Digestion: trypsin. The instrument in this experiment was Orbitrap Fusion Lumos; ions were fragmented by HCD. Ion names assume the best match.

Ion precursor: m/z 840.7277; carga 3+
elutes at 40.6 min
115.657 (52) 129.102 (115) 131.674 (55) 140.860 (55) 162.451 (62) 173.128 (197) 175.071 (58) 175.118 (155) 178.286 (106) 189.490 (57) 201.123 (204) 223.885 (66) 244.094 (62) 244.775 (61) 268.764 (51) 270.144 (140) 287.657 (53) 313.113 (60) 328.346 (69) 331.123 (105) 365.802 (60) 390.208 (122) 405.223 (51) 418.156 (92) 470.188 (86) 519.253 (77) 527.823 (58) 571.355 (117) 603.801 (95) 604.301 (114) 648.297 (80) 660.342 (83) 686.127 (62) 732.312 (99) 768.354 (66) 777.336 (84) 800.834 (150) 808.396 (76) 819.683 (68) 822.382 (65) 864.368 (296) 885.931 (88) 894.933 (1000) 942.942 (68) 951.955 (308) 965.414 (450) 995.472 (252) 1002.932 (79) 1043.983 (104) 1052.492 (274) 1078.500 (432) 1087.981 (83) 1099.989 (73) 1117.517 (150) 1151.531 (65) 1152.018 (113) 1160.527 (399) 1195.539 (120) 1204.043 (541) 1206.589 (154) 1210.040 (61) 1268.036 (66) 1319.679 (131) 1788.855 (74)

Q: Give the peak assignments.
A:
y1 +R	175.118
y3 +SQ	390.208
y4 +E	519.253
y5 +E	648.297
y6 +E	777.336
y7 +S	864.368
y8 +T	965.414
y9 +L	1078.500
y10 +K	1206.589
y10++	603.801
y11 +L	1319.679
y11++	660.342
y15	1788.855
y15++	894.933
y16++ +N	951.955
y17++ +S	995.472
y18++ +N	1052.492
y20++ +SE	1160.527
y21++ +S	1204.043
b2 +IS	201.123
b7	732.312
y15-H2O++	885.931
y16-H2O++	942.942
y18-NH3++	1043.983
y20-H2O++	1151.531
y20-NH3++	1152.018
y21-NH3++	1195.539
b3-H2O	270.144
a2	173.128
internal-SS	175.071
internal-EN	244.094
internal-SEN-H2O	313.113
internal-SEN	331.123
internal-SSEN	418.156
internal-PEQD	470.188
y10++ 13C	604.301

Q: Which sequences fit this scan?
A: ISSENSNPEQDLKLTSEEESQR (99%)

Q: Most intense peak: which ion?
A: At m/z 894.933: y15++, corresponding to the last 15 residues (PEQDLKLTSEEESQR), charge 2+.

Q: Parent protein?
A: POTE ankyrin domain family member B2 (POTEB2, H3BUK9), residues 331 to 352 (not unique: other genes encoding it, 6).

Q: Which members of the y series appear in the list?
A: y1, y3, y4, y5, y6, y7, y8, y9, y10, y11, y15, y16, y17, y18, y20 and y21.

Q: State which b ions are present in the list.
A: b2 and b7.